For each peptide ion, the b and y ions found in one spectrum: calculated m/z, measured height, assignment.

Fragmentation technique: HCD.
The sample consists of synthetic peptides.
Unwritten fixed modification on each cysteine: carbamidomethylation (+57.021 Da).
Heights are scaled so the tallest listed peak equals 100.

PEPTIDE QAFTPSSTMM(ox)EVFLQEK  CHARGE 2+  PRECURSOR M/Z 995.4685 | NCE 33
```text
147.113   29 "y1"
200.103   73 "b2"
276.155   24 "y2"
347.171   100 "b3"
404.214   23 "y3"
448.219   18 "b4"
517.298   39 "y4"
664.366   67 "y5"
763.435   26 "y6"
771.863   12 "y13++"
892.477   15 "y7"
1039.513   13 "y8"
1170.553   9 "y9"
1271.601   12 "y10"
1358.633   14 "y11"
1445.665   12 "y12"
1542.718   50 "y13"
1643.766   5 "y14"
```

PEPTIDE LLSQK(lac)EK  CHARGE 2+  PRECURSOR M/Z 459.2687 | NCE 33
```text
147.113   25 "y1"
227.175   15 "b2"
276.155   5 "y2"
314.207   3 "b3"
442.266   2 "b4"
476.271   27 "y3"
604.330   4 "y4"
691.362   100 "y5"
804.446   36 "y6"
```

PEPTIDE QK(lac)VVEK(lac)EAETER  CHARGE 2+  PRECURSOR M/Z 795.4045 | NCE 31
```text
175.119   100 "y1"
304.162   12 "y2"
329.182   85 "b2"
405.209   16 "y3"
428.250   22 "b3"
467.727   4 "y7++"
527.319   5 "b4"
532.249   2 "y8++"
534.252   15 "y4"
605.289   43 "y5"
656.361   1 "b5"
734.332   34 "y6"
934.448   42 "y7"
1063.490   66 "y8"
1162.559   62 "y9"
1261.627   53 "y10"
1461.743   2 "y11"
```

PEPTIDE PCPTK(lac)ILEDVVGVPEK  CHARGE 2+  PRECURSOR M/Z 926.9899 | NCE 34
```text
147.113   23 "y1"
276.155   8 "y2"
373.208   100 "y3"
472.277   7 "y4"
529.298   12 "y5"
628.366   5 "y6"
798.448   4 "y14++"
842.462   7 "y8"
971.504   8 "y9"
1084.589   17 "y10"
1197.672   9 "y11"
1595.889   9 "y14"
```

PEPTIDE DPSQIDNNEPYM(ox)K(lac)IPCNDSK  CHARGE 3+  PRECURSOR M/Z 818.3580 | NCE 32
```text
147.113   45 "y1"
175.090   3 "y3++"
213.087   9 "b2"
234.145   54 "y2"
300.119   16 "b3"
349.172   17 "y3"
360.653   2 "y6++"
428.178   37 "b4"
463.215   32 "y4"
541.262   100 "b5"
770.332   15 "b7"
867.388   3 "b14++"
884.374   30 "b8"
956.906   2 "y15++"
1013.417   70 "b9"
1013.448   2 "y16++"
1420.568   6 "b12"
```

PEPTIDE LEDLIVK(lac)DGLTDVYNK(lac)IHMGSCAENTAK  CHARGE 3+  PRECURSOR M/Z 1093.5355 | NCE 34
```text
147.113   5 "y1"
218.150   7 "y2"
243.134   20 "b2"
319.198   5 "y3"
358.161   100 "b3"
433.241   12 "y4"
471.245   46 "b4"
562.283   6 "y5"
584.329   14 "b5"
633.320   4 "y6"
683.397   5 "b6"
937.404   6 "y9"
1141.033   2 "y20++"
```

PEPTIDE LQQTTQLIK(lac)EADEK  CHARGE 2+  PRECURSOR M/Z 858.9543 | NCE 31
```text
147.113   8 "y1"
242.150   100 "b2"
276.155   7 "y2"
370.208   16 "b3"
471.256   4 "b4"
509.277   1 "y8++"
591.262   6 "y5"
628.348   4 "b10++"
700.362   4 "b6"
791.378   29 "y6"
813.446   1 "b7"
904.462   5 "y7"
1017.546   10 "y8"
1145.605   11 "y9"
1246.652   7 "y10"
1347.700   4 "y11"
1570.796   1 "b13"
```

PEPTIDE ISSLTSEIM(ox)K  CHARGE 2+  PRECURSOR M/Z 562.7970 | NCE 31
```text
147.113   100 "y1"
201.123   48 "b2"
288.155   11 "b3"
294.148   8 "y2"
312.157   12 "y5++"
401.239   6 "b4"
407.232   6 "y3"
419.223   1 "y7++"
536.275   5 "y4"
589.319   8 "b6"
623.307   19 "y5"
718.362   6 "b7"
724.355   12 "y6"
837.439   10 "y7"
924.471   20 "y8"
1011.503   33 "y9"
```

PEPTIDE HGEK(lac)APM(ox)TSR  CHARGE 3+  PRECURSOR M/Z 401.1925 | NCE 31
```text
175.119   38 "y1"
195.088   25 "b2"
262.151   19 "y2"
262.627   74 "b4++"
298.145   11 "b5++"
304.147   100 "y5++"
324.130   22 "b3"
346.672   14 "b6++"
363.199   69 "y3"
470.713   1 "b8++"
504.245   1 "y8++"
510.234   41 "y4"
524.246   98 "b4"
595.283   88 "b5"
607.287   94 "y5"
678.324   3 "y6"
839.372   1 "b7"
```

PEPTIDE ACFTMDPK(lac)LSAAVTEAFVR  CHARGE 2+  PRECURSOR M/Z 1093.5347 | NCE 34
```text
175.119   13 "y1"
274.187   1 "y2"
421.256   4 "y3"
480.191   3 "b4"
492.293   10 "y4"
621.336   3 "y5"
722.383   12 "y6"
730.909   8 "y13++"
821.452   8 "y7"
892.489   11 "y8"
963.526   14 "y9"
1050.558   46 "y10"
1163.642   25 "y11"
1363.758   7 "y12"
1460.811   100 "y13"
1575.838   21 "y14"
1706.878   7 "y15"
1807.926   3 "y16"
1954.994   2 "y17"
```

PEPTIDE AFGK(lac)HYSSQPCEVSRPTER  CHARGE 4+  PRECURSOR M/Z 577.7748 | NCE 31
```text
175.119   19 "y1"
219.113   27 "b2"
276.134   2 "b3"
360.170   1 "b9+++"
388.690   1 "b6++"
405.209   4 "y3"
422.735   5 "y7++"
432.206   2 "b7++"
475.722   2 "b8++"
476.250   1 "b4"
487.257   15 "y8++"
502.262   5 "y4"
539.751   1 "b9++"
613.309   4 "b5"
615.798   1 "y10++"
635.297   100 "b16+++"
658.363   1 "y5"
697.329   2 "y17+++"
745.395   4 "y6"
776.373   3 "b6"
863.405   5 "b7"
916.921   2 "y15++"
950.437   2 "b8"
1002.965   1 "b17++"
1078.495   4 "b9"
1133.537   1 "y9"
```

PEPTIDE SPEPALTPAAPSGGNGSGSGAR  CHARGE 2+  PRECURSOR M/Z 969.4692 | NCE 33
```text
175.119   6 "y1"
185.092   5 "b2"
314.135   8 "b3"
411.187   2 "b4"
482.225   7 "b5"
502.231   3 "y12++"
595.309   7 "b6"
621.795   3 "y15++"
696.356   4 "b7"
812.906   2 "y19++"
819.370   2 "y10"
906.402   2 "y11"
1003.455   35 "y12"
1074.492   11 "y13"
1145.529   5 "y14"
1242.582   100 "y15"
1343.630   25 "y16"
1456.714   8 "y17"
1527.751   2 "y18"
1624.804   7 "y19"
1753.846   2 "y20"
```

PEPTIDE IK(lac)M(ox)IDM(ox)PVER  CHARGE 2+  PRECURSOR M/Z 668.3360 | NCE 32
```text
175.119   72 "y1"
304.162   13 "y2"
314.207   100 "b2"
324.163   1 "y5++"
403.230   4 "y3"
438.218   5 "y7++"
461.243   23 "b3"
500.283   30 "y4"
511.736   3 "y8++"
611.794   20 "y9++"
647.318   34 "y5"
689.354   2 "b5"
762.345   42 "y6"
875.429   44 "y7"
933.442   2 "b7"
1022.465   44 "y8"
1222.581   2 "y9"
```